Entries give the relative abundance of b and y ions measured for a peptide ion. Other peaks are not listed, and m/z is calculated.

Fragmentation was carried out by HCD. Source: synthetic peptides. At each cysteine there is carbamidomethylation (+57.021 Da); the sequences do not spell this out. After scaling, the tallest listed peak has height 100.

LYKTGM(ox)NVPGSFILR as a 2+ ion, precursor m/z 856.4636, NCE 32
175.119 11 y1
277.155 5 b2
288.203 4 y2
401.287 2 y3
405.250 2 b3
506.297 10 b4
548.355 1 y4
563.319 3 b5
635.388 2 y5
692.409 4 y6
710.354 2 b6
718.390 29 y13^2
789.462 100 y7
799.922 8 y14^2
888.530 11 y8
923.466 6 b8
1002.573 17 y9
1149.609 4 y10
1206.630 14 y11
1307.678 21 y12
1435.773 4 y13

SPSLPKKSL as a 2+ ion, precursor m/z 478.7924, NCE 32
132.102 7 y1
185.092 43 b2
219.134 14 y2
272.124 26 b3
286.692 8 y5^2
343.234 3 y6^2
347.229 27 y3
369.729 9 b7^2
385.208 6 b4
386.750 7 y7^2
413.245 6 b8^2
435.276 49 y8^2
475.324 8 y4
572.377 100 y5
685.461 18 y6
738.451 7 b7
772.493 34 y7
825.483 3 b8
869.545 2 y8

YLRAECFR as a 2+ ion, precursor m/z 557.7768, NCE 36
175.119 64 y1
277.155 20 b2
322.187 10 y2
397.187 7 b6^2
419.703 20 y6^2
433.256 20 b3
476.245 18 y7^2
482.218 33 y3
504.293 3 b4
611.261 26 y4
633.336 49 b5
682.298 100 y5
793.366 34 b6
940.435 9 b7

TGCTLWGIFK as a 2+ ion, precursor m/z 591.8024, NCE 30
147.113 22 y1
159.076 34 b2
294.181 57 y2
319.107 32 b3
407.265 9 y3
420.155 5 b4
464.287 60 y4
512.768 27 y8^2
533.239 7 b5
650.366 90 y5
719.318 3 b6
763.450 63 y6
776.340 4 b7
864.498 100 y7
889.424 3 b8
1024.528 35 y8
1081.550 27 y9

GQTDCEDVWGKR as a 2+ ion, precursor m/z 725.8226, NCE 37
175.119 67 y1
186.087 97 b2
287.135 11 b3
303.214 12 y2
360.235 72 y3
402.162 7 b4
525.245 27 y8^2
546.315 99 y4
582.759 8 y9^2
633.283 14 y10^2
645.383 92 y5
760.410 90 y6
889.453 67 y7
1049.483 100 y8
1164.510 67 y9
1265.558 98 y10

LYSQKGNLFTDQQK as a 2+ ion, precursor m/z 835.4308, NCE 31
147.113 12 y1
275.171 14 y2
277.155 47 b2
364.187 14 b3
403.230 19 y3
492.245 7 b4
518.257 21 y4
589.812 21 y10^2
619.305 37 y5
620.340 9 b5
634.320 5 b11^2
653.841 7 y11^2
677.362 7 b6
697.357 63 y12^2
762.378 5 b13^2
766.373 42 y6
778.889 28 y13^2
791.405 12 b7
879.457 19 y7
904.489 16 b8
993.500 16 y8
1050.521 100 y9
1152.605 5 b10
1178.616 40 y10
1267.632 16 b11
1306.675 5 y11
1393.707 23 y12
1395.690 5 b12
1523.749 2 b13

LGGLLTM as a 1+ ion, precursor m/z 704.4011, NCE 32
150.058 3 y1
171.113 5 b2
228.134 80 b3
251.106 18 y2
341.218 100 b4
364.190 8 y3
454.302 13 b5
555.350 8 b6

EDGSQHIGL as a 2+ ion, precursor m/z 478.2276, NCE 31
132.102 77 y1
189.123 100 y2
220.137 3 y4^2
245.077 23 b2
302.207 17 y3
327.682 15 y6^2
356.193 3 y7^2
439.266 80 y4
567.325 32 y5
654.248 13 b6
654.357 23 y6
711.378 63 y7
767.332 5 b7
826.405 22 y8

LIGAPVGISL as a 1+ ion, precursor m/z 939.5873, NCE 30
219.134 11 y2
227.175 9 b2
284.197 19 b3
355.234 17 b4
389.239 3 y4
551.355 13 b6
585.361 100 y6
608.377 41 b7
656.398 6 y7
713.419 4 y8
721.461 16 b8

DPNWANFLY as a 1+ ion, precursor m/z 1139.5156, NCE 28
213.087 6 b2
327.130 29 b3
513.209 43 b4
584.246 58 b5
698.289 41 b6
845.358 100 b7
958.442 46 b8

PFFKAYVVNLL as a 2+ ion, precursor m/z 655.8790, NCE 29
132.102 11 y1
245.128 41 b2
245.186 68 y2
359.229 16 y3
377.700 2 b6^2
392.197 15 b3
427.234 14 b7^2
458.297 4 y4
476.768 23 b8^2
520.292 26 b4
533.790 96 b9^2
590.332 29 b10^2
591.329 15 b5
754.392 28 b6
853.461 64 b7
919.561 3 y8
952.529 72 b8
1066.572 100 b9
1179.656 9 b10
1213.698 7 y10

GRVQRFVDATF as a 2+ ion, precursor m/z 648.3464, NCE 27
166.086 4 y1
214.130 3 b2
267.134 8 y2
299.183 3 b5^2
372.717 2 b6^2
422.251 3 b7^2
441.257 2 b4
479.764 100 b8^2
515.283 6 b9^2
565.807 12 b10^2
597.358 1 b5
619.836 1 y10^2
1082.563 3 y9

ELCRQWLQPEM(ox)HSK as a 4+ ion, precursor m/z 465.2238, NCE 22
147.113 2 y1
234.145 5 y2
243.134 4 b2
248.783 2 y6^3
259.623 2 y4^2
329.164 7 y8^3
372.671 95 y6^2
391.190 5 y9^3
436.700 22 y7^2
437.205 11 b6^2
485.910 36 y11^3
493.242 54 y8^2
493.747 28 b7^2
518.239 8 y4
539.254 34 y12^3
542.250 2 b12^3
576.948 2 y13^3
586.282 22 y9^2
647.282 5 y5
650.311 2 y10^2
744.334 100 y6
856.388 13 b13^2
872.393 6 y7
873.404 2 b6

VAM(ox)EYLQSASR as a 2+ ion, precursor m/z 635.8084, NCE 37
171.113 27 b2
175.119 16 y1
262.151 12 y2
318.148 16 b3
333.188 11 y3
420.220 47 y4
447.191 9 b4
548.279 70 y5
550.756 2 y9^2
610.254 2 b5
661.363 100 y6
824.426 94 y7
953.469 96 y8
1009.466 3 b9
1100.504 8 y9
1171.541 5 y10